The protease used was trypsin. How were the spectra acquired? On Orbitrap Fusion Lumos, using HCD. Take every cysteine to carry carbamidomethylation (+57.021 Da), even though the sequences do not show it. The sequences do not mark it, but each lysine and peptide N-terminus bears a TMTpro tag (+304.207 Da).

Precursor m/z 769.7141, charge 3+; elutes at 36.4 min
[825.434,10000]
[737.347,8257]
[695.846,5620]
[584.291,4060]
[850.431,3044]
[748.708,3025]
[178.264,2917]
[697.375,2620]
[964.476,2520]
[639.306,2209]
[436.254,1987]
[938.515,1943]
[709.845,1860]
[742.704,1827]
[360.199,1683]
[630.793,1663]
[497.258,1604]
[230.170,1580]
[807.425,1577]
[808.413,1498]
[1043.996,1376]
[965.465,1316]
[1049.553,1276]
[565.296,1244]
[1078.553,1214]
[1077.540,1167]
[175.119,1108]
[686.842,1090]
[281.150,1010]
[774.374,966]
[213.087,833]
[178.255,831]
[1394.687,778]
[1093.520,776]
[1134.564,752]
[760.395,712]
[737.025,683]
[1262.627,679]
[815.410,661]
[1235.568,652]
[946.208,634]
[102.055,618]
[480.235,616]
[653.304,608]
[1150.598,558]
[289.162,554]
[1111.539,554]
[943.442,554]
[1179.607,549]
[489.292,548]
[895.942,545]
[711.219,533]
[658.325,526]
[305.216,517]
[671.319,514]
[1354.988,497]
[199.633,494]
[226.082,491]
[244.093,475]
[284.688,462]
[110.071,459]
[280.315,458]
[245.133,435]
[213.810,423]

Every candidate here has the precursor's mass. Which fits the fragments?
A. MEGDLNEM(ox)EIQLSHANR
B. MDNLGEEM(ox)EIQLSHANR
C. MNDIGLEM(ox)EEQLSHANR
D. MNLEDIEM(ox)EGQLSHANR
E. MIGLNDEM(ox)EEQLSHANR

MEGDLNEM(ox)EIQLSHANR, listed as A.

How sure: highly likely
Peak labels: imm(E) at 102.055 | imm(H) at 110.071 | y1 at 175.119 | int(NE-H2O) at 226.082 | int(NE) at 244.093 | y2 at 289.162 | intact tag at 305.216 | y3 at 360.199 | b1 at 436.254 | y4-NH3 at 480.235 | y4 at 497.258 | b2 at 565.296 | y5 at 584.291 | y6 at 697.375 | b4 at 737.347 | y7-H2O at 807.425 | y7-NH3 at 808.413 | y7 at 825.434 | b5 at 850.431 | y8 at 938.515 | b6 at 964.476 | y9-H2O at 1049.553 | b7 at 1093.520 | y10-CH4SO at 1150.598